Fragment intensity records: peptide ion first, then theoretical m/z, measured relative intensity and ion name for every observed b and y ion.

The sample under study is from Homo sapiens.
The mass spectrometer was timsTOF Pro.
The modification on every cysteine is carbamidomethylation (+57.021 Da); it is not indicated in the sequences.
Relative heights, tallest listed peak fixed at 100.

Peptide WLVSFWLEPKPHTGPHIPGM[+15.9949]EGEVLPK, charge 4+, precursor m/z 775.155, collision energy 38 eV
mass=244.166, height=74 <y2>
mass=293.184, height=58 <y5^2>
mass=300.171, height=89 <b2>
mass=357.250, height=50 <y3>
mass=399.239, height=70 <b3>
mass=456.318, height=71 <y4>
mass=486.271, height=39 <b4>
mass=536.771, height=100 <y10^2>
mass=633.340, height=34 <b5>
mass=642.382, height=62 <y6>
mass=819.419, height=29 <b6>
mass=906.459, height=58 <y17^2>
mass=918.460, height=64 <y8>
mass=970.507, height=49 <y18^2>
mass=1013.539, height=49 <b17^2>
mass=1019.033, height=63 <y19^2>
mass=1072.534, height=24 <y10>
mass=1083.554, height=68 <y20^2>
mass=1158.598, height=47 <b9>
mass=1228.615, height=48 <b21^2>

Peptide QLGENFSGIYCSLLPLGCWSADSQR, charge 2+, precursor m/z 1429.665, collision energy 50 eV
mass=303.178, height=98 <y2>
mass=390.210, height=98 <y3>
mass=505.237, height=88 <y4>
mass=542.257, height=76 <b5>
mass=576.274, height=33 <y5>
mass=663.306, height=83 <y6>
mass=689.325, height=80 <b6>
mass=776.357, height=70 <b7>
mass=849.385, height=67 <y7>
mass=946.463, height=38 <b9>
mass=1066.437, height=61 <y9>
mass=1109.526, height=67 <b10>
mass=1276.574, height=59 <y11>
mass=1389.658, height=18 <y12>
mass=1582.757, height=100 <b14>

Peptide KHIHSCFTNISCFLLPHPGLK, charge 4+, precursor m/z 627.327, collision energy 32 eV
mass=260.197, height=9 <y2>
mass=266.161, height=19 <b2>
mass=276.169, height=15 <y5^2>
mass=317.218, height=12 <y3>
mass=324.695, height=21 <y6^2>
mass=379.245, height=20 <b3>
mass=414.271, height=100 <y4>
mass=455.721, height=19 <b7^2>
mass=506.245, height=11 <b8^2>
mass=516.304, height=7 <b4>
mass=551.330, height=20 <y5>
mass=563.267, height=18 <b9^2>
mass=619.809, height=26 <b10^2>
mass=648.383, height=57 <y6>
mass=663.325, height=34 <b11^2>
mass=743.340, height=17 <b12^2>
mass=748.408, height=18 <y13^2>
mass=761.467, height=10 <y7>
mass=763.367, height=15 <b6>
mass=816.874, height=12 <b13^2>
mass=873.416, height=13 <b14^2>
mass=874.551, height=12 <y8>
mass=952.482, height=10 <y16^2>
mass=1011.483, height=5 <b8>
mass=1021.619, height=9 <y9>
mass=1125.526, height=11 <b9>
mass=1181.650, height=17 <y10>
mass=1268.682, height=11 <y11>

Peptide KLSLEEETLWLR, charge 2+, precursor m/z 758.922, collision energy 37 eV
mass=242.186, height=34 <b2>
mass=288.203, height=43 <y2>
mass=329.218, height=60 <b3>
mass=442.302, height=27 <b4>
mass=474.282, height=54 <y3>
mass=571.345, height=72 <b5>
mass=587.366, height=100 <y4>
mass=688.414, height=58 <y5>
mass=700.388, height=33 <b6>
mass=817.457, height=90 <y6>
mass=829.430, height=53 <b7>
mass=930.478, height=51 <b8>
mass=946.499, height=55 <y7>
mass=1043.562, height=29 <b9>
mass=1075.542, height=43 <y8>
mass=1188.626, height=27 <y9>
mass=1275.658, height=90 <y10>

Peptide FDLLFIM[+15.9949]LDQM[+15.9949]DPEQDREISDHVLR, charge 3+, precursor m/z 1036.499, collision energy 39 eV
mass=376.187, height=100 <b3>
mass=489.271, height=44 <b4>
mass=524.330, height=21 <y4>
mass=562.812, height=65 <y9^2>
mass=636.339, height=21 <b5>
mass=639.357, height=12 <y5>
mass=684.355, height=90 <y11^2>
mass=749.423, height=45 <b6>
mass=797.403, height=50 <y13^2>
mass=854.916, height=82 <y14^2>
mass=896.459, height=58 <b7>
mass=928.434, height=59 <y15^2>
mass=992.463, height=60 <y16^2>
mass=1049.977, height=24 <y17^2>
mass=1106.519, height=79 <y18^2>
mass=1180.036, height=49 <y19^2>
mass=1236.578, height=76 <y20^2>
mass=1310.113, height=44 <y21^2>
mass=1366.655, height=26 <y22^2>

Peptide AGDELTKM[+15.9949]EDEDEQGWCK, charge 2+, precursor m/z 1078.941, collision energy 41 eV
mass=307.143, height=69 <y2>
mass=486.219, height=12 <b5>
mass=550.244, height=62 <y4>
mass=587.267, height=48 <b6>
mass=715.362, height=100 <b7>
mass=807.345, height=40 <y6>
mass=1235.510, height=79 <b11>
mass=1442.520, height=28 <y11>